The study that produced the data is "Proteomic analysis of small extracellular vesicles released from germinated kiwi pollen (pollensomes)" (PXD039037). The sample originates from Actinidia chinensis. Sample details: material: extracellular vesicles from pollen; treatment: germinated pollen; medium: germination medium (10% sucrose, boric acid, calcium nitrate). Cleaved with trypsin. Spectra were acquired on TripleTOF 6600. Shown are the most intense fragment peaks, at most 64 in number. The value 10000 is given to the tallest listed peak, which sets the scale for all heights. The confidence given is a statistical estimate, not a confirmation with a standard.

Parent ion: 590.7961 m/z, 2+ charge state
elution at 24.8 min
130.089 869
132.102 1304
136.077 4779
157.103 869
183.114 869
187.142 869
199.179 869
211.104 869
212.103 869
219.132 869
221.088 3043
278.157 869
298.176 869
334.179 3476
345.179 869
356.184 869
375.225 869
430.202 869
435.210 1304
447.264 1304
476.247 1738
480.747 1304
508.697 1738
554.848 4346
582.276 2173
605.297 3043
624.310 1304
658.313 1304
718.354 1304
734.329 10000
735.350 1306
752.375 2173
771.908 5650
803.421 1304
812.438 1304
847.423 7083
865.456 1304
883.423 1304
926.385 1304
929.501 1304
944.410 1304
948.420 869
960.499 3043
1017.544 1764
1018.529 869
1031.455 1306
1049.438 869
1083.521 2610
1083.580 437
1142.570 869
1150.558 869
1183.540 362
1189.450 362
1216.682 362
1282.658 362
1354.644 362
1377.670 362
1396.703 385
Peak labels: y4 476.247, y5 605.297, y6 734.329, y7 847.423, y8 960.499, y8 2+ 480.747, b2 221.088, b3 334.179, b4 447.264, p-NH3 2+ 582.276, Imm-Y 136.077
Top candidate: YGLLEESQNK
Probability correct: 0.99
Other possibilities: n/a
Elemental formula: C51H81N13O19 | Precursor mass error: +0.4 ppm | Bonds covered: 5 of 9 | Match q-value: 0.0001 | Measured neutral mass: 1179.578 Da | Residues the ladder does not order: Y1-G2, S7-K10